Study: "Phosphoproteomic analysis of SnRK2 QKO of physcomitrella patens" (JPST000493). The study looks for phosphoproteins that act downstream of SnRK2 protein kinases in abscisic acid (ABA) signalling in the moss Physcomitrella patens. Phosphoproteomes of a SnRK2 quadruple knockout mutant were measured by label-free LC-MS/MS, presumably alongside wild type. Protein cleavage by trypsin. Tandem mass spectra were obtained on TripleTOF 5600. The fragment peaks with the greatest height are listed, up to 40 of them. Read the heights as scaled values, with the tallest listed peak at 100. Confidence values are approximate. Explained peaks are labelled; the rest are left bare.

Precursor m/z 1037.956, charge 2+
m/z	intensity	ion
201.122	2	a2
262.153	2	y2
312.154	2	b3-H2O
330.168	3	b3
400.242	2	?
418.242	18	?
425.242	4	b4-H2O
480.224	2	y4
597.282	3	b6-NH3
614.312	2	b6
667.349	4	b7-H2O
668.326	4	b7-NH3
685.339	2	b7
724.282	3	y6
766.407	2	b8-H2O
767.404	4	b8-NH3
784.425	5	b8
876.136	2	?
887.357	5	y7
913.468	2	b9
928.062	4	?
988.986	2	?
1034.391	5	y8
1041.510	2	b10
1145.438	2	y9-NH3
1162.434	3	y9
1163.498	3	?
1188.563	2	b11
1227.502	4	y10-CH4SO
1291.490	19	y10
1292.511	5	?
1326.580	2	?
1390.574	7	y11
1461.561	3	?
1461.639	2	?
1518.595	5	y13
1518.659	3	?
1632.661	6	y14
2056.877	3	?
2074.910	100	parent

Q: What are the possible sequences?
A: DLTLNGAVEQM[Oxidation]YDEM[Oxidation]ASR, 99%

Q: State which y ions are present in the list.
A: y2, y4, y6, y7, y8, y9, y10, y11, y13 and y14.

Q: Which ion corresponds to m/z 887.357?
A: The peak at m/z 887.357 is assigned to y7, which represents the last 7 residues (YDEMASR), charge 1+.